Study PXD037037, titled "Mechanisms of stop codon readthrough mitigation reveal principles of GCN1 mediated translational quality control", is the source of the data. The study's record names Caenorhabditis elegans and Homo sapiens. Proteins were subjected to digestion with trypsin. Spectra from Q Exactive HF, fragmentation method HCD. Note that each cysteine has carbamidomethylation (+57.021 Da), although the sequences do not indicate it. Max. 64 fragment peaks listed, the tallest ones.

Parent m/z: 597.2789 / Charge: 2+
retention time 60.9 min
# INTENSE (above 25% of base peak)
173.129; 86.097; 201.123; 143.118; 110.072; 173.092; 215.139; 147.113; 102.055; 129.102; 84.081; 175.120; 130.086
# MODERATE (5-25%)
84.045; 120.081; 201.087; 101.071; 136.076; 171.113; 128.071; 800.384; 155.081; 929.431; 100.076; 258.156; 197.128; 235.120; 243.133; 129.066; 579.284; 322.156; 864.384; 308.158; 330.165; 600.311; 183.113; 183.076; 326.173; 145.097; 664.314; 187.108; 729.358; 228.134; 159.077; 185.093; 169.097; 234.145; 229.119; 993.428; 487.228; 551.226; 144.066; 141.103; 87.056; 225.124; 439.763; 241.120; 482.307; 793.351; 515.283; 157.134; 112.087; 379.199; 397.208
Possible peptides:
  SLEAELNDM(ox)R (confidence 0.99)
Calculated mass: 1192.5394 Da | Mass error: +3.2 ppm | Backbone bonds with an ion: 7 of 9 | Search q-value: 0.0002 | Protein match: Myosin-11 (nmy-1, Q20641) | Protein positions: 1533-1542 | Organism: Caenorhabditis elegans | Neutral mass: 1192.543 Da | Residues whose order the peaks leave open: S1-L2, N7-D8
Peak assignments: 84.045 -> immonium E-H2O, 86.097 -> immonium L/I, 87.056 -> immonium N, 102.055 -> immonium E, 112.087 -> immonium R-NH3, 173.129 -> a2, 175.120 -> y1, 183.113 -> b2-H2O, 201.123 -> b2, 258.156 -> y2-CH4SO, 322.156 -> y2, 330.165 -> b3, 487.228 -> y4-CH4SO, 551.226 -> y4, 600.311 -> y5-CH4SO, 664.314 -> y5, 729.358 -> y6-CH4SO, 793.351 -> y6, 800.384 -> y7-CH4SO, 864.384 -> y7, 929.431 -> y8-CH4SO, 993.428 -> y8